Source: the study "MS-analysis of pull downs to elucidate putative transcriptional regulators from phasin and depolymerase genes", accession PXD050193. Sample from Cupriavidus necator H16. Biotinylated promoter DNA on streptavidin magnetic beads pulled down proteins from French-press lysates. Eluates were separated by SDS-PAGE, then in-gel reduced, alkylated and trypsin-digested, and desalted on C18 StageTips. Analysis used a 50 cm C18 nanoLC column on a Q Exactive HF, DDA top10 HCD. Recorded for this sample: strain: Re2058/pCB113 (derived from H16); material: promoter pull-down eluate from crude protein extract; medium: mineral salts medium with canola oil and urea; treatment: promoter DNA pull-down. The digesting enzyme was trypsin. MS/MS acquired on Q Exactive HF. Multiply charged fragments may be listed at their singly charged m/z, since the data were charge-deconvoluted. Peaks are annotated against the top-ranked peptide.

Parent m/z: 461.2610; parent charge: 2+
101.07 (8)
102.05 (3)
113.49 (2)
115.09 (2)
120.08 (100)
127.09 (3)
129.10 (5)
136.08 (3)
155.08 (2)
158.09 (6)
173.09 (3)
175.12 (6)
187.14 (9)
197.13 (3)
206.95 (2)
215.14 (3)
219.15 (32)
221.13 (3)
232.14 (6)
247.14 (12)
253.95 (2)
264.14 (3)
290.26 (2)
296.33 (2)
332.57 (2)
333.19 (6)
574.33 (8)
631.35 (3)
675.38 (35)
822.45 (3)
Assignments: immonium Q (101.07), immonium F (120.08), y1-NH3+ (158.09), y1+ (175.12), int. TL-CO (187.14), int. TL-H2O (197.13), int. TL (215.14), a2+ (219.15), y2+ (232.14), b2+ (247.14), y3+ (333.19), y5+ (574.33), y6+ (675.38), y7+ (822.45)
Peptide: VFTLQTGR, very high, 99%
Mods: none; Formula: C41H68N12O12; Calculated monoisotopic mass: 920.5080 Da; Share of listed intensity explained: 84%; Protein match: Adenosine 5'-phosphosulfate reductase (cysH, Q0K7E8); Location: 88-95; Species: Cupriavidus necator; Order not shown by the fragments: L4-Q5